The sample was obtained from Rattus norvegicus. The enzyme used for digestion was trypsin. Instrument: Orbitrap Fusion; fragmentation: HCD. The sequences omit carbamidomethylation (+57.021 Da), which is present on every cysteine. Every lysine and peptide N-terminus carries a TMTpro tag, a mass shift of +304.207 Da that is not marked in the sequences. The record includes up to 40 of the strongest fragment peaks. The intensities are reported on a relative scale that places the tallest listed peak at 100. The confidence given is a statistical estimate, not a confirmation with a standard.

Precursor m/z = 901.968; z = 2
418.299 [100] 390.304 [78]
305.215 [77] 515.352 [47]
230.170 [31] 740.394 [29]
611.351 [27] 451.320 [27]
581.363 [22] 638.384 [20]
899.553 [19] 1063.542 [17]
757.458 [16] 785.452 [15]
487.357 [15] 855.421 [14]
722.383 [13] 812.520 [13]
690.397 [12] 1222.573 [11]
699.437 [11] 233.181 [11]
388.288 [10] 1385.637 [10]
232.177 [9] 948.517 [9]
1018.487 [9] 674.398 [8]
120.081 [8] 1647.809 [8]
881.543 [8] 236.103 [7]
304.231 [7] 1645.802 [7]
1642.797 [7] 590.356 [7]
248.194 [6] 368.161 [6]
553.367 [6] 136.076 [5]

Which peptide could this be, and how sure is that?
IYGFYDECK
P(correct): 0.99
Close rivals: -

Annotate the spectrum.
120.081 → Imm-F
136.076 → Imm-Y
305.215 → whole tag
368.161 → int(YGF)
390.304 → a1
418.299 → b1
451.320 → y1
553.367 → a2
581.363 → b2
611.351 → y2
638.384 → b3
722.383 → y3-H2O
740.394 → y3
757.458 → a4
785.452 → b4
855.421 → y4
948.517 → b5
1018.487 → y5
1063.542 → b6
1222.573 → y7
1385.637 → y8

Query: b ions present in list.
b1, b2, b3, b4, b5 and b6.